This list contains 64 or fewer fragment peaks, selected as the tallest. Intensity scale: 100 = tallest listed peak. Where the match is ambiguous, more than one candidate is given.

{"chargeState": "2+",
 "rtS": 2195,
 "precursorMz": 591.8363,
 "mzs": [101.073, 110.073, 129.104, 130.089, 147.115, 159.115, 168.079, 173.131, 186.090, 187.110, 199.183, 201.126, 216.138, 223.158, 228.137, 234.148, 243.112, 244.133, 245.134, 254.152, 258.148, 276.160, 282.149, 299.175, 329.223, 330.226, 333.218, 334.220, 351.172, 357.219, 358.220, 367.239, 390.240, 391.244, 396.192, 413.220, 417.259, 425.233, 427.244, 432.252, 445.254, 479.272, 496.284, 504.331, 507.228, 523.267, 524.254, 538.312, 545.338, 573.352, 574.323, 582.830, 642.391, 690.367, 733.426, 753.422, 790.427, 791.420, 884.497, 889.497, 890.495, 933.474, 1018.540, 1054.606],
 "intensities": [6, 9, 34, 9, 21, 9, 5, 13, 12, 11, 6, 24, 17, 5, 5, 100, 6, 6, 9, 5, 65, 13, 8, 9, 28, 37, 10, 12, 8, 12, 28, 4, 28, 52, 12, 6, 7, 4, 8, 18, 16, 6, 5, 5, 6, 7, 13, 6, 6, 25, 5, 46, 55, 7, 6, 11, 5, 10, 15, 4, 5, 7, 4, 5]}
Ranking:
- QGLNQPLGVEK (high, 99%)
Mods: none
Formula: C51H87N15O17
Calculated mass: 1181.6404 Da
Mass error: +14.9 ppm
Explained intensity: 44%
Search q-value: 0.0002
From protein: ATP synthase subunit alpha (atpA, A0A1D2K0N9)
Residues: 422-432
Species: Brochothrix thermosphacta
Assignments: 101.073: a1, 129.104: y1-H2O, 130.089: y1-NH3, 147.115: y1, 168.079: b2-H2O, 186.090: b2, 258.148: y2-H2O, 276.160: y2, 282.149: b3-NH3, 299.175: b3, 357.219: y3-H2O, 367.239: internal-PLGV, 396.192: b4-NH3, 413.220: b4, 432.252: y4, 496.284: internal-PLGVE, 523.267: b5-H2O, 524.254: b5-NH3, 545.338: y5, 582.830: precursor-H2O(2+), 642.391: y6, 753.422: y7-NH3, 790.427: b8-H2O, 791.420: b8-NH3, 884.497: y8, 889.497: b9-H2O, 890.495: b9-NH3, 1018.540: b10-H2O, 1054.606: y10

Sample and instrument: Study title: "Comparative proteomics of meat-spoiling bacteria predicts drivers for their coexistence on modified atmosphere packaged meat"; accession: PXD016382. Experimental condition: material: bacterial cells; medium: meat simulation medium; time: exponential growth phase. Digestion protease: trypsin. Mass spectrometer Q Exactive HF-X, fragmentation HCD.